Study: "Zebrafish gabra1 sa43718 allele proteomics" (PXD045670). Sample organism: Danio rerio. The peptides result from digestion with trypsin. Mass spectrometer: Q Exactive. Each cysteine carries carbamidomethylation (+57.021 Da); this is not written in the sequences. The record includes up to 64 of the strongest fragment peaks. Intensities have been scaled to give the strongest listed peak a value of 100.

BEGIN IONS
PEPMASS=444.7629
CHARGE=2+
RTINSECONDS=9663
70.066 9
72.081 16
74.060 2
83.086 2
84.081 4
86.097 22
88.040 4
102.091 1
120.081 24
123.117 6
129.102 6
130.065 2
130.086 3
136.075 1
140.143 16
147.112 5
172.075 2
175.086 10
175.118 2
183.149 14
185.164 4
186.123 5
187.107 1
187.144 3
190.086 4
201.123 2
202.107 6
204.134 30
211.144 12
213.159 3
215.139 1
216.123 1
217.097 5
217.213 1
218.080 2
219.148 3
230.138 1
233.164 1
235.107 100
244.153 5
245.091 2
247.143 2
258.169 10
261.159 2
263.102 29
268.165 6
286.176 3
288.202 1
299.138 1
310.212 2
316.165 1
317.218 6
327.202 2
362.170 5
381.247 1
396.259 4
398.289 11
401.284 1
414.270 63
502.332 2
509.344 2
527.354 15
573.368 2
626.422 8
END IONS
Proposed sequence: DFVIPIGK, 0.99
Calculated mass: 887.5117 Da
Mass error: -0.5 ppm
Intensity explained: 78%
Bond coverage: 6 of 7
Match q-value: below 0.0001
Neutral mass: 887.511 Da
Ion assignments:
  235.107 a2
  414.270 y4
  204.134 y2
  263.102 b2
  120.081 immonium F
  86.097 immonium L/I
  72.081 immonium V
  527.354 y5
  183.149 int(IP-28)
  211.144 int(IP)
  70.066 immonium P
  626.422 y6
  129.102 y1-18
  317.218 y3
  268.165 int(PIG)
  362.170 b3
  186.123 y2-18
  147.112 y1
  88.040 a1
  185.164 int(VI-28)
  396.259 y4-18
  84.081 immonium K-17
  219.148 int(FV-28)
  213.159 int(VI)
  130.086 y1-17
  245.091 b2-18
  310.212 int(VIP)
  247.143 int(FV)
  381.247 int(IPIG)
  187.107 y2-17